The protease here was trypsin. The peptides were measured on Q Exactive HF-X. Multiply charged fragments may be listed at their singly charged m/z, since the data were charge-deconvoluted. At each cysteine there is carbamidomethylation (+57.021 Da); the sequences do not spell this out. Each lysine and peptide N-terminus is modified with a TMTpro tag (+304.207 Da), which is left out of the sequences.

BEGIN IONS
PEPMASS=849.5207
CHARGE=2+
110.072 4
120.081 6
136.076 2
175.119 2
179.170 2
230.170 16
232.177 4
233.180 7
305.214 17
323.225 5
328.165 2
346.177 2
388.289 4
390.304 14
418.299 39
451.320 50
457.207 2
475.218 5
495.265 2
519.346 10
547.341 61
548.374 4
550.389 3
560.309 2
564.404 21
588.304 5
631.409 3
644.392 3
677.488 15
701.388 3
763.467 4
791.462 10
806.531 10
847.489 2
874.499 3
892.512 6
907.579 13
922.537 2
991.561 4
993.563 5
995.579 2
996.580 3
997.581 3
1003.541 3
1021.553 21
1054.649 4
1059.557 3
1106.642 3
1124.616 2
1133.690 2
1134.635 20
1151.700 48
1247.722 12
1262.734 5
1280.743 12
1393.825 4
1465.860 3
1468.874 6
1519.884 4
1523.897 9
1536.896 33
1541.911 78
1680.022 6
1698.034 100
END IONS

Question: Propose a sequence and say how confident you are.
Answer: LEPFTELLK
Assignment confidence: secure, 99%

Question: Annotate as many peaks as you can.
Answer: imm F 120.081, cleaved tag 305.214, int PFT-H2O 328.165, int PFT 346.177, a1 390.304, b1 418.299, y1 451.320, int EPFT 475.218, a2 519.346, b2 547.341, y2 564.404, int PFTEL 588.304, b3 644.392, y3 677.488, int PFTELL 701.388, a4 763.467, b4 791.462, y4 806.531, b5-H2O 874.499, b5 892.512, y5 907.579, a6 993.563, b6-H2O 1003.541, b6 1021.553, y6 1054.649, a7 1106.642, y7-H2O 1133.690, b7 1134.635, y7 1151.700, b8 1247.722, y8-H2O 1262.734, y8 1280.743, precursor 1698.034

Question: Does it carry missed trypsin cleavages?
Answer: It has none.

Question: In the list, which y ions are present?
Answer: y1, y2, y3, y4, y5, y6, y7 and y8.